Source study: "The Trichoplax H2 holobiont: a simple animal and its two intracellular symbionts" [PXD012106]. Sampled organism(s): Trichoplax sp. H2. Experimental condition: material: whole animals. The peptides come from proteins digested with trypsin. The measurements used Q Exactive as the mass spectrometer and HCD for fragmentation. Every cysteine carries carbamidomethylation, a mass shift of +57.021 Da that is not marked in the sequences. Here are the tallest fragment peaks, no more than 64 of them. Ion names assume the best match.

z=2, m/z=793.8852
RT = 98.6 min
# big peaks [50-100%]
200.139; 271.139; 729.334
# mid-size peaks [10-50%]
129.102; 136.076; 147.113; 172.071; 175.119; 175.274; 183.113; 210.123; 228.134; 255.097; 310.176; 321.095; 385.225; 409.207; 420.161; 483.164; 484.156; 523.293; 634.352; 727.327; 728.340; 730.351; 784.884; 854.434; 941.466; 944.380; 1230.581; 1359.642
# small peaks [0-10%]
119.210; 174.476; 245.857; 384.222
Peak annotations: 175.119 [y1], 634.352 [y6], 854.434 [y8], 941.466 [y9], 1230.581 [y12], 1359.642 [y13], 228.134 [b2], 210.123 [b2-H2O], 200.139 [a2], 784.884 [p-H2O^2], 136.076 [imm Y]
Proposed peptide: QVESTTSGYSATLSR, probable, 90%
Mods: none
Formula: C65H107N19O27
Bonds covered: 6 of 14
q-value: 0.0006
Source protein: Maltase (TRIADDRAFT_26932, B3RZE9)
Protein positions: 121-135
Precursor neutral mass: 1585.756 Da